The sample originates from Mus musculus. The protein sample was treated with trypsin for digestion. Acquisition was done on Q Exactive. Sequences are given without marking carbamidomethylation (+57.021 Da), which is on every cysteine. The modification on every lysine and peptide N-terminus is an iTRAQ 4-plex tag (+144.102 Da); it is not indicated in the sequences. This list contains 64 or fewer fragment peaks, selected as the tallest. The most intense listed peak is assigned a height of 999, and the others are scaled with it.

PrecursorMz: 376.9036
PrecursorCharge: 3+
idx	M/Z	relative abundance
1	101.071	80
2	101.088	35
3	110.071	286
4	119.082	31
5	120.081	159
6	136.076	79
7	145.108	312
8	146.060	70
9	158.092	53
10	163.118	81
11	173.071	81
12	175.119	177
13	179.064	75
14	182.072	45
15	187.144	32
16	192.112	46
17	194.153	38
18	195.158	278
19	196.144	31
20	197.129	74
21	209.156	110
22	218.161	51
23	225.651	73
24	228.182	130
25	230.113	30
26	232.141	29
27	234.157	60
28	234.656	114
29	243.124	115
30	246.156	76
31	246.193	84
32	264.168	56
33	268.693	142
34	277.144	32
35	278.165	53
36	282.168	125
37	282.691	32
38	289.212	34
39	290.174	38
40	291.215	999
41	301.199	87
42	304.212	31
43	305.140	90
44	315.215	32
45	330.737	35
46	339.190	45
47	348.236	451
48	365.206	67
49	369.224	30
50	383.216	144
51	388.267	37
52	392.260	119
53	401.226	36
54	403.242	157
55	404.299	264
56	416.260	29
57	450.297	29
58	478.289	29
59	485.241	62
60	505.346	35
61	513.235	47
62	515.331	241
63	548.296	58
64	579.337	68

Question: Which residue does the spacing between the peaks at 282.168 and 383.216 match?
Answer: A difference of 101.048 is observed; it matches threonine (T), residue mass 101.048.

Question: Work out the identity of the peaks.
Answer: 291.215 = y1; 145.108 = whole tag; 110.071 = imm(H); 404.299 = y2; 515.331 = y3-NH3; 383.216 = b2; 282.168 = b1; 101.071 = imm(Q); 579.337 = b4-H2O; 365.206 = b2-H2O; 192.112 = b2²⁺; 290.174 = b4-H2O²⁺; 478.289 = b3-H2O

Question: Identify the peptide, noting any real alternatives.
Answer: HTLTQIK
Probability: 95%

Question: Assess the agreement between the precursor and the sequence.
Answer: The error is -1.5 ppm relative to the theoretical m/z of 376.9042.

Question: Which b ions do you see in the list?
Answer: b1 and b2.

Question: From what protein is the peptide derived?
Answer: T-complex protein 1 subunit zeta (Cct6a, P80317), residues 382 to 388.